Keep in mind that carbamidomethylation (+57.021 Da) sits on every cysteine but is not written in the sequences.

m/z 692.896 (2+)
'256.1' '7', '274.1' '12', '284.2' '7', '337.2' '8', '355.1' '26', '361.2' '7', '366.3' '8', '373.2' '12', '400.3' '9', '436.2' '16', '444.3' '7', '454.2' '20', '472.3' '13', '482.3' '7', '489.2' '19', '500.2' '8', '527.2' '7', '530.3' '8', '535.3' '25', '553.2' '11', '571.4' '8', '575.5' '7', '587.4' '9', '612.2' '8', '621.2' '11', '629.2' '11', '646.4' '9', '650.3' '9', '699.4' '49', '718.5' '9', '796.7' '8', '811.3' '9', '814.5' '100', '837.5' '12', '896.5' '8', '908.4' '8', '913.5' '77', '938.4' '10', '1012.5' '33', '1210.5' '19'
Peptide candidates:
1. SVSVVVDPIQSVR	0.99
Elemental formula: C60H105N17O20; Calculated mass: 1383.7722 Da; From protein: JAB1/Mov34/MPN/PAD-1 ubiquitin protease family protein (CGC20_2185, A0A3Q8IFA3); Location: 139-151; Precursor neutral mass: 1383.777 Da; Order not shown by the fragments: S1-V4, P8-I9, S11-V12
What each peak is:
y7: 814.5
y8: 913.5
y6: 699.4
y9: 1012.5
b4-H2O: 355.1
b5-H2O: 454.2
y4: 489.2
b12: 1210.5
b5: 472.3
b4: 373.2
b3 or y2: 274.1
b6-H2O: 553.2
b6: 571.4
y3: 361.2
a5: 444.3

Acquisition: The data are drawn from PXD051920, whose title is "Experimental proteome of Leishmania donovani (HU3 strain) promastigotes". Species of origin: Leishmania donovani. Protease used: trypsin. The spectra were recorded on LTQ Orbitrap Velos. MS2 resolution: low (0.5 m/z tolerance).